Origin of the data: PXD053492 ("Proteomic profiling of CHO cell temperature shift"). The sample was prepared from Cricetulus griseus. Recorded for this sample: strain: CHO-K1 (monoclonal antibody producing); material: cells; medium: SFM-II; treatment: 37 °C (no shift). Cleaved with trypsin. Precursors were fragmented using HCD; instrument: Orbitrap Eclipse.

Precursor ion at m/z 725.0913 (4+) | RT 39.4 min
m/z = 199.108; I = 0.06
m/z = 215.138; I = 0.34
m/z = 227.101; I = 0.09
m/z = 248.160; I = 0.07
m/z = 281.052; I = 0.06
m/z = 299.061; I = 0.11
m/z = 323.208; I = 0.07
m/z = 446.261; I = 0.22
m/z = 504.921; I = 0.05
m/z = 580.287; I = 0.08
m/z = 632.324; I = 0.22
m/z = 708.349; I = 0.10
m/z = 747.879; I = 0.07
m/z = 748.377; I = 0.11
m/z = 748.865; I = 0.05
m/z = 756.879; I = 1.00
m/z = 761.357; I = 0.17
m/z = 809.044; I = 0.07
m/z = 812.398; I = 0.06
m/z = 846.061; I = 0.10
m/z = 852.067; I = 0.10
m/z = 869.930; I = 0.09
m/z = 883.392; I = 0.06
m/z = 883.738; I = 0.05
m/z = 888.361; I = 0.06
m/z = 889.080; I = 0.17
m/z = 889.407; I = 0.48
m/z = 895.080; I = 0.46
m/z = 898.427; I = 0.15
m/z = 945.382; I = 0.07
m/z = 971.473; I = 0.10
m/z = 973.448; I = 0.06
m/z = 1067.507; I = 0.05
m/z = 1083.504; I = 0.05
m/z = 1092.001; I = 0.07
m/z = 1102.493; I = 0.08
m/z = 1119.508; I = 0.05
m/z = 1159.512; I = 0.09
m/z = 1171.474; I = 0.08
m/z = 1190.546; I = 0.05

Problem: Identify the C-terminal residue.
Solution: Residue: lysine (K).

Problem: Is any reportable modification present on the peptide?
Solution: No reportable modification.

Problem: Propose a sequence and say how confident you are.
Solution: TLEENKEEEGPEPPKAETQEGEPTTK
Confidence: 0.99

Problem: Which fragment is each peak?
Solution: 199.108 is internal PT; 215.138 is b(2); 227.101 is internal PE; 248.160 is y(2); 323.208 is internal PPK; 446.261 is y(4); 504.921 is y(14)^3+; 580.287 is y(16)^3+; 632.324 is y(6); 708.349 is y(13)^2+; 747.879 is y(14)-18^2+; 748.377 is y(14)-17^2+; 756.879 is y(14)^2+; 761.357 is y(7); 809.044 is y(22)^3+; 812.398 is y(15)-18^2+; 852.067 is y(23)^3+; 869.930 is y(16)^2+; 895.080 is y(24)^3+; 898.427 is y(17)^2+; 973.448 is b(8); 1083.504 is y(20)-17^2+; 1092.001 is y(20)^2+; 1102.493 is b(9); 1119.508 is y(10); 1159.512 is b(10); 1190.546 is y(11)

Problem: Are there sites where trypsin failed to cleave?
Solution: Yes, 2: after K6 and K15.

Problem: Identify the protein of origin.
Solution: Peptidyl-prolyl cis-trans isomerase E (Ppie, G3HN81), residues 109 to 134.

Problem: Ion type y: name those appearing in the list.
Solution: y2, y4, y6, y7, y10, y11, y13, y14, y16, y17, y20, y22, y23 and y24.

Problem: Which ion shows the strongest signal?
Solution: The ion y(14)^2+ accounts for m/z 756.879: the last 14 residues (PPKAETQEGEPTTK), charge 2+.